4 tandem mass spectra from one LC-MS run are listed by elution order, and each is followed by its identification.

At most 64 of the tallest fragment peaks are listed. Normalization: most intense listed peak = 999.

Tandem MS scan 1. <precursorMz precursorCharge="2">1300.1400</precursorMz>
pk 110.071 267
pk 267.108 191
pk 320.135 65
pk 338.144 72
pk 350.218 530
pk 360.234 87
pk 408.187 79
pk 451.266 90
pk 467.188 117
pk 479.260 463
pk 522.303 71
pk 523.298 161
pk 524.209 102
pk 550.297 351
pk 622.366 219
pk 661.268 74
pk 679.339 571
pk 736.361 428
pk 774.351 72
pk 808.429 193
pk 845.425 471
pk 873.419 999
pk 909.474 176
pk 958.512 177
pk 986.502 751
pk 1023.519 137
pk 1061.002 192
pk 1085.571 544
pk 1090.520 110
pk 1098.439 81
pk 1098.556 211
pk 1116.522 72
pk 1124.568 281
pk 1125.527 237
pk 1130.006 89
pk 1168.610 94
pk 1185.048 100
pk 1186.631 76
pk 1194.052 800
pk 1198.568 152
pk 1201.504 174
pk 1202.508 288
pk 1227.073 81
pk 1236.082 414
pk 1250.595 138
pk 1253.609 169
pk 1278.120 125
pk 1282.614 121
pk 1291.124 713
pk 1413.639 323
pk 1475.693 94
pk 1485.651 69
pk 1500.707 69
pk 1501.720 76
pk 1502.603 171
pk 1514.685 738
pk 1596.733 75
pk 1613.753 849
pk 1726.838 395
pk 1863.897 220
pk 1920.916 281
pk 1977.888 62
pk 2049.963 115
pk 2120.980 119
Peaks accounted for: {"y3": 360.234, "y4": 523.298, "y5": 622.366, "y7": 808.429, "y8": 909.474, "y9": 1023.519, "y10": 1124.568, "y11": 1253.609, "y12": 1413.639, "y13": 1514.685, "y14": 1613.753, "y15": 1726.838, "y16": 1863.897, "y17": 1920.916, "y18": 2049.963, "y19": 2120.980, "y19 2+": 1061.002, "y20 2+": 1125.527, "y21 2+": 1194.052, "y22 2+": 1250.595, "b3": 350.218, "b4": 479.260, "b5": 550.297, "b6": 679.339, "b7": 736.361, "b8": 873.419, "b9": 986.502, "b10": 1085.571, "b13": 1475.693, "b18": 1977.888, "b21 2+": 1198.568, "b22 2+": 1227.073, "y14-NH3": 1596.733, "y20-H2O 2+": 1116.522, "y21-H2O 2+": 1185.048, "b11-H2O": 1168.610, "a4": 451.266, "a5": 522.303, "a8": 845.425, "a9": 958.512, "parent-H2O 2+": 1291.124, "internal HE": 267.108, "internal HEA-H2O": 320.135, "internal HEA": 338.144, "internal HEAE": 467.188, "imm. H": 110.071}
What it could be:
- VLHEAEGHIVTC(cam)ETNTGEVYRGK [90%]

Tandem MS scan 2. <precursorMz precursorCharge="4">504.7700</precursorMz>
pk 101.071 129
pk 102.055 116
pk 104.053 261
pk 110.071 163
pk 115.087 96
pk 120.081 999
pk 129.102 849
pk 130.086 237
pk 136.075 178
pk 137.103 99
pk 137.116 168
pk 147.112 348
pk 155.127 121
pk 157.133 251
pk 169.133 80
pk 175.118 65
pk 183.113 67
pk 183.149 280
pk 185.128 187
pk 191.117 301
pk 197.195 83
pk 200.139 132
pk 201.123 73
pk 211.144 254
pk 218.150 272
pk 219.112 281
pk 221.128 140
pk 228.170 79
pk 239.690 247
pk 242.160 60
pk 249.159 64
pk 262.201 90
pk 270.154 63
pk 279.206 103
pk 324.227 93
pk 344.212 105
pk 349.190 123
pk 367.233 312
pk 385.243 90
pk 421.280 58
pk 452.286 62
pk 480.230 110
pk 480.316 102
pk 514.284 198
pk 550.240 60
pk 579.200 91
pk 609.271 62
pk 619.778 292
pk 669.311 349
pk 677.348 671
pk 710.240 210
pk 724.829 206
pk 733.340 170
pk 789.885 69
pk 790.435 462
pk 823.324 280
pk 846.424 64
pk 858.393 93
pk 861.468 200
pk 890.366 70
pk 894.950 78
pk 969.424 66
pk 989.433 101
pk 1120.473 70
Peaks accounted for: {"y1": 147.112, "y2": 218.150, "y3": 349.190, "y4": 480.230, "y5": 609.271, "y10 2+": 619.778, "y11 2+": 669.311, "y12 2+": 733.340, "y13 2+": 789.885, "y14 2+": 846.424, "y15 2+": 894.950, "b2": 228.170, "y1-H2O": 129.102, "y1-NH3": 130.086, "y2-H2O": 200.139, "y2-NH3": 201.123, "y12-NH3 2+": 724.829, "b2-NH3": 211.144, "b4-NH3": 421.280, "internal PLL": 324.227, "internal PLLQ": 452.286, "imm. Q": 101.071, "imm. E": 102.055, "imm. M": 104.053}
What it could be:
- VKPLLQVSRQEEEMMAK [99%]

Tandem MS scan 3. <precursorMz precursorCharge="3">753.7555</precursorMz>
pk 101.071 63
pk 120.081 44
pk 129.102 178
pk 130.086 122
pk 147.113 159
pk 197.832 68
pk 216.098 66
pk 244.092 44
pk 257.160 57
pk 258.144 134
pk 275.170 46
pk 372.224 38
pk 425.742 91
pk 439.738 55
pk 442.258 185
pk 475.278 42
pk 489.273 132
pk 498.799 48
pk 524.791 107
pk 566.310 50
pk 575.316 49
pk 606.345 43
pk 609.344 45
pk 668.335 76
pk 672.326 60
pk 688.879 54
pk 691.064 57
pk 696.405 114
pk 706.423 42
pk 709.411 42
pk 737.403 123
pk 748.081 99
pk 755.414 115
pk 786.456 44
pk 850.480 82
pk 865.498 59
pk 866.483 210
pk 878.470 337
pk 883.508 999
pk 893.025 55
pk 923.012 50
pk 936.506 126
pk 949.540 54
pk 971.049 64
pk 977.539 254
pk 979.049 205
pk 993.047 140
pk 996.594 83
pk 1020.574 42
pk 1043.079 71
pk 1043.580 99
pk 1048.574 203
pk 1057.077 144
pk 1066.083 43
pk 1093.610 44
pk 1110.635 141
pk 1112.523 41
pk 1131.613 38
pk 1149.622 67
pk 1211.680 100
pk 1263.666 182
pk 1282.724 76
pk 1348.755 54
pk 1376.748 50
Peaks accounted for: {"y1": 147.113, "y2": 275.170, "y7": 786.456, "y8": 883.508, "y8 2+": 442.258, "y9": 996.594, "y9 2+": 498.799, "y10": 1110.635, "y11": 1211.680, "y11 2+": 606.345, "y12": 1282.724, "y19 3+": 696.405, "b6": 668.335, "b8": 878.470, "b8 2+": 439.738, "b9": 977.539, "b9 2+": 489.273, "b10": 1048.574, "b10 2+": 524.791, "b11": 1149.622, "b11 2+": 575.316, "b12": 1263.666, "b13": 1376.748, "b13 2+": 688.879, "b14 2+": 737.403, "b18 2+": 936.506, "b19 2+": 993.047, "b20 2+": 1057.077, "y1-H2O": 129.102, "y1-NH3": 130.086, "y2-H2O": 257.160, "y8-NH3": 866.483, "y10-NH3": 1093.610, "y18-NH3 2+": 979.049, "b11-H2O": 1131.613, "b11-H2O 2+": 566.310, "a3": 258.144, "a8": 850.480, "a9": 949.540, "a10": 1020.574, "a13": 1348.755, "parent-NH3 3+": 748.081, "internal TN": 216.098, "internal PGRGQL": 609.344, "imm. Q": 101.071}
What it could be:
- GDLPREPLVATNLPGRGQLQK [99%]

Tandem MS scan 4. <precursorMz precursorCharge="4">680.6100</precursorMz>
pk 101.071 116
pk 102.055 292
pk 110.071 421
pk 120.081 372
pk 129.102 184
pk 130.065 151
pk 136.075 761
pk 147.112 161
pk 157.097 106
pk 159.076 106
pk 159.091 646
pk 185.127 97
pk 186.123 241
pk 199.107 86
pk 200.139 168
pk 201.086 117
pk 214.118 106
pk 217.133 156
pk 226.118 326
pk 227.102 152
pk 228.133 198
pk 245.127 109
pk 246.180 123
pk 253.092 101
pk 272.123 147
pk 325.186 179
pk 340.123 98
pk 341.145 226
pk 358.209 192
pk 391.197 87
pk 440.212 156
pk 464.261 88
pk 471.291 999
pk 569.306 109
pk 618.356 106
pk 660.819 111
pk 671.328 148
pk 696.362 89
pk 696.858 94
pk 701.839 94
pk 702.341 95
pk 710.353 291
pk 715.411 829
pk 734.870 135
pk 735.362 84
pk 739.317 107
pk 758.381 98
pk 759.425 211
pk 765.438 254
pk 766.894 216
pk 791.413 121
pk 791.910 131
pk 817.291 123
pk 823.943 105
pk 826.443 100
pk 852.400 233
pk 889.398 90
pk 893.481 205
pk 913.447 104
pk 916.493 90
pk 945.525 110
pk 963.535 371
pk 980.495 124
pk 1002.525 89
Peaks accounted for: {"y1": 147.112, "y2": 246.180, "y4": 471.291, "y5": 618.356, "y6": 715.411, "y6 2+": 358.209, "y9": 1002.525, "b2": 228.133, "b4": 464.261, "b6": 739.317, "b7": 852.400, "b8": 980.495, "b11 2+": 660.819, "b12 2+": 710.353, "b13 2+": 766.894, "y1-H2O": 129.102, "y7-H2O": 826.443, "b12-NH3 2+": 701.839, "b13-NH3 2+": 758.381, "a2": 200.139, "internal AS": 159.076, "internal LA": 185.127, "internal NV-CO": 186.123, "internal PE-CO": 199.107, "internal AE": 201.086, "internal NV": 214.118, "internal PF-CO": 217.133, "internal PQ": 226.118, "internal PE": 227.102, "internal PF": 245.127, "internal PQV": 325.186, "internal PEN": 341.145, "internal PENV": 440.212, "internal PFPQV": 569.306, "imm. Q": 101.071, "imm. E": 102.055, "imm. H": 110.071, "imm. F": 120.081, "b12-NH3 2+ isotope": 702.341}
What it could be:
- NIVHC(cam)DLKPENVLLASAEPFPQVK selected as M+1 [90%]

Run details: The sample material stems from Homo sapiens. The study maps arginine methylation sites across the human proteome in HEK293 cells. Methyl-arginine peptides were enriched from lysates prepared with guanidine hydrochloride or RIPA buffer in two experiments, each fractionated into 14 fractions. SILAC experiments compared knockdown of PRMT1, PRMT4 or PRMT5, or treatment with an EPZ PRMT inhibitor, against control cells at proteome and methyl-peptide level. Digestion: trypsin. Method used for fragmentation: HCD.